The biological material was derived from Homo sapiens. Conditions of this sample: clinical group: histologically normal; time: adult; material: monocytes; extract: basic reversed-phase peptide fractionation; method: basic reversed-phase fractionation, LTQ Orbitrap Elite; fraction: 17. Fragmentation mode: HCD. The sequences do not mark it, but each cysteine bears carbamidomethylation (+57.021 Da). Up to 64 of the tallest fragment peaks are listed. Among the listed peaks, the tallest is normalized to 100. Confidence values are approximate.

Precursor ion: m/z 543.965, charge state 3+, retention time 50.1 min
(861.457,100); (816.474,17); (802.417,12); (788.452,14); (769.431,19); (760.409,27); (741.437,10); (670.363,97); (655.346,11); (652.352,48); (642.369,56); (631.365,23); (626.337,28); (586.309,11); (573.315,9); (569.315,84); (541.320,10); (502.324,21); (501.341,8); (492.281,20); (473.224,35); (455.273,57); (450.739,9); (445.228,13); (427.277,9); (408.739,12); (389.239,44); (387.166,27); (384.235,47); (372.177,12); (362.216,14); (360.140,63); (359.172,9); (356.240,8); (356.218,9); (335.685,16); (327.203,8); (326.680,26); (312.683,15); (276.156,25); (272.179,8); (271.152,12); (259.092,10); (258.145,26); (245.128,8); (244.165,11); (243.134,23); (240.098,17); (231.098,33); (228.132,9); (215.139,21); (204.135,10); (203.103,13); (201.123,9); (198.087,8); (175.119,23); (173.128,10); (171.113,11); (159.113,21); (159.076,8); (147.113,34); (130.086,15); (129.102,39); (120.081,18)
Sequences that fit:
#1 RNLANTVTEEILEK, probability 99%
Modifications: none
Calculated mass: 1628.8733 Da
Matched intensity: 74%
Bond coverage: 12 of 13
Protein match: Heterogeneous nuclear ribonucleoprotein Q (SYNCRIP, O60506)
Observed mass: 1628.873 Da
Order taken from the database: R1-N2
Matched peaks: y1-H2O (129.102); y1-NH3 (130.086); y1 (147.113); int. TV-CO (173.128); int. TV (201.123); int. TE-CO (203.103); int. EI-CO (215.139); int. NL (228.132); int. TE (231.098); int. EI (243.134); y2-H2O (258.145); int. EE (259.092); b2 (271.152); y2 (276.156); b6-H2O++ (326.680); b6++ (335.685); int. EIL (356.218); a3 (356.240); int. TEE (360.140); int. EEI (372.177); b3 (384.235); y3 (389.239); a4 (427.277); b4 (455.273); int. TEEI (473.224); y4 (502.324); a5 (541.320); b5 (569.315); y5 (631.365); a6 (642.369); b6-H2O (652.352); b6 (670.363); a7 (741.437); y6 (760.409); b7 (769.431); y7 (861.457)